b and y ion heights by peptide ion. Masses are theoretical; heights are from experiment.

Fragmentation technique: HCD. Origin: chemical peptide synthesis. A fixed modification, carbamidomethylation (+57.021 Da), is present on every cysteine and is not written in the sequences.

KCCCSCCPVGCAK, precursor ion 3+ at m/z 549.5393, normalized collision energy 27
147.1128 : 1 y1
218.1499 : 2 y2
225.0854 : 1 b3++
289.1329 : 2 b2
305.1007 : 2 b4++
316.1653 : 24 y6++
348.6168 : 8 b5++
378.1806 : 2 y3
396.1806 : 6 y7++
428.6321 : 5 b6++
435.2020 : 25 y4
449.1635 : 4 b3
476.1959 : 2 y8++
508.6474 : 2 b7++
519.7119 : 1 y9++
534.2704 : 10 y5
557.1738 : 1 b8++
599.7272 : 1 y10++
606.7080 : 1 b9++
609.1942 : 7 b4
631.3232 : 100 y6
679.7426 : 1 y11++
696.2262 : 14 b5
791.3539 : 13 y7
856.2568 : 13 b6
951.3845 : 2 y8
1016.2875 : 8 b7
1038.4165 : 1 y9
1212.4087 : 1 b9

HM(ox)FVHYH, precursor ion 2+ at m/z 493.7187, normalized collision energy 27
156.0768 : 100 y1
285.1016 : 15 b2
319.1401 : 32 y2
334.6523 : 12 b5++
416.1840 : 5 b6++
425.1892 : 14 y6++
432.1700 : 6 b3
456.1990 : 13 y3
531.2384 : 14 b4
555.2674 : 4 y4
668.2973 : 26 b5
702.3358 : 22 y5
831.3607 : 29 b6
849.3712 : 25 y6

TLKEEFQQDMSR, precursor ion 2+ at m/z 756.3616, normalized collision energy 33
175.1190 : 15 y1
215.1390 : 11 b2
262.1510 : 6 y2
343.2340 : 4 b3
393.1915 : 25 y3
472.2766 : 23 b4
508.2184 : 11 y4
601.3192 : 7 b5
636.2770 : 20 y5
649.2957 : 93 y10++
705.8377 : 6 y11++
764.3356 : 23 y6
911.4040 : 51 y7
1040.4465 : 62 y8
1119.5317 : 3 b9
1169.4891 : 100 y9
1297.5841 : 35 y10
1337.6042 : 2 b11